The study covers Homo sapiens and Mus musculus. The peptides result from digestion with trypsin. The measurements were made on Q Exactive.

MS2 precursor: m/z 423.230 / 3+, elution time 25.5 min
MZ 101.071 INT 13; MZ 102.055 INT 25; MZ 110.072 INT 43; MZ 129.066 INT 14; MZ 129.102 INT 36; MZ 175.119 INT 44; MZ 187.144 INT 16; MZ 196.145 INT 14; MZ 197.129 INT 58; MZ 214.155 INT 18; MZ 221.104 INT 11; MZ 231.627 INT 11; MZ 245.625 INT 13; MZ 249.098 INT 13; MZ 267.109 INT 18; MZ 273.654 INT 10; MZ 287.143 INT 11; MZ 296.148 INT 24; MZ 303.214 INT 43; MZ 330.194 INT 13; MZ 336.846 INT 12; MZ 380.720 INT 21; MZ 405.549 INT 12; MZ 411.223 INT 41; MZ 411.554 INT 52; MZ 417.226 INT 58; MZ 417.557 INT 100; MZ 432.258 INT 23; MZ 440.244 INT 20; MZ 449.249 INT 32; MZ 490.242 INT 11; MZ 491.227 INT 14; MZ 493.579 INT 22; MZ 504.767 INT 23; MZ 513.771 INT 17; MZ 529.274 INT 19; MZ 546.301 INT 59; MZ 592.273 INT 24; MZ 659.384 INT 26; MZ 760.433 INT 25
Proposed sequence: QIEHTLNEKR (confident, 99%)
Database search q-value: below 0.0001 | Stretches of unproven order: Q1-I2
Labelled peaks: 101.071 a1, 102.055 E immonium, 110.072 H immonium, 175.119 y1, 214.155 a2, 245.625 b4-H2O(2+), 249.098 int. EH-H2O, 267.109 int. EH, 273.654 y4(2+), 296.148 b5-H2O(2+), 303.214 y2, 330.194 y5(2+), 380.720 y6(2+), 417.226 precursor-H2O(3+), 417.557 precursor-NH3(3+), 432.258 y3, 440.244 y7-H2O(2+), 449.249 y7(2+), 490.242 b4-H2O, 491.227 b4-NH3, 504.767 y8-H2O(2+), 513.771 y8(2+), 529.274 y4-NH3, 546.301 y4, 592.273 b5-NH3, 659.384 y5, 760.433 y6